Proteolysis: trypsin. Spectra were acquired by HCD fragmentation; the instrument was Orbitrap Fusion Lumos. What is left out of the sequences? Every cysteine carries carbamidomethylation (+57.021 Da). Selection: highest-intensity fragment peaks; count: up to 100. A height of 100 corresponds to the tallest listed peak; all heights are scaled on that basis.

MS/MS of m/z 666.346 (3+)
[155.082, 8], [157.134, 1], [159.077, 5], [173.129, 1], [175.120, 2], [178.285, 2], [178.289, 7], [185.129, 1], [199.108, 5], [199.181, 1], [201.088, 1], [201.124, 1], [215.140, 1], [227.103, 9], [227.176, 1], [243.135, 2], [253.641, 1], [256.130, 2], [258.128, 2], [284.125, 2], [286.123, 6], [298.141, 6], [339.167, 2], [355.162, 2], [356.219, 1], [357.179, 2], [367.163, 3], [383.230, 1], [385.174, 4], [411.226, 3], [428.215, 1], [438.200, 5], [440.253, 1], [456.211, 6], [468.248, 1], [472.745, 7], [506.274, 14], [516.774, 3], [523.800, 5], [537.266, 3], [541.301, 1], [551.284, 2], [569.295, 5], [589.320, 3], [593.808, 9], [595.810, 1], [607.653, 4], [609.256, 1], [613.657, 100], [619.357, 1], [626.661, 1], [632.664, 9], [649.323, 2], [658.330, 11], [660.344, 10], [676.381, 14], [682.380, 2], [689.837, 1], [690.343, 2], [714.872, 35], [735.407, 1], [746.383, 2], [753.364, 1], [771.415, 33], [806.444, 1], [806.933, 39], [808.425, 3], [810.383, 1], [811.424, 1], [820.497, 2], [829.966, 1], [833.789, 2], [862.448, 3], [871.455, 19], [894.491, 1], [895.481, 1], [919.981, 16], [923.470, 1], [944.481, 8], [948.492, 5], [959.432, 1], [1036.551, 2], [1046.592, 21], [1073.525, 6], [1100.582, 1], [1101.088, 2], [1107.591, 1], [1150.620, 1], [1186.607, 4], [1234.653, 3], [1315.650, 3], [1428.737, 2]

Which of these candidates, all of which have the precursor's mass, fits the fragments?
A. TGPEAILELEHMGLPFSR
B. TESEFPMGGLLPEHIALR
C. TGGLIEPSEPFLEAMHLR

Chosen: A (TGPEAILELEHMGLPFSR).

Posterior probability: 0.99
Peaks accounted for: y16^3 at 613.66; y14^2 at 806.93; y12^2 at 714.87; y13^2 at 771.42; y15^2 at 871.46; y16^2 at 919.98; y6 at 676.38; y4 at 506.27; y11^2 at 658.33; prec-H2O^3 at 660.34; PE internal at 227.10; y17^3 at 632.66; y10^2 at 593.81; GP internal at 155.08; y8 at 944.48; y8^2 at 472.75; b5 at 456.21; y9 at 1073.53; PEA internal at 298.14; y17^2 at 948.49; b5-H2O at 438.20; b6 at 569.30; PE-CO internal at 199.11; b2 at 159.08; y10 at 1186.61; b4 at 385.17; y9^2 at 537.27; y15-H2O^2 at 862.45; y11 at 1315.65; PEAI internal at 411.23; b4-H2O at 367.16; a4 at 357.18; b3 at 256.13; GPE internal at 284.13; y12 at 1428.74; GPEA internal at 355.16; b14^2 at 746.38; y11-H2O^2 at 649.32; b7 at 682.38; y1 at 175.12; b6-H2O at 551.28; LE internal at 243.14; b13^2 iso1 at 690.34; y4^2 at 253.64; a5 at 428.22; ILE internal at 356.22; AI-CO internal at 157.13; EA internal at 201.09; b11^2 at 595.81; IL-CO internal at 199.18; IL internal at 227.18; a6 at 541.30; b8 at 811.42; y5 at 619.36; LE-CO internal at 215.14; b13^2 at 689.84; AI internal at 185.13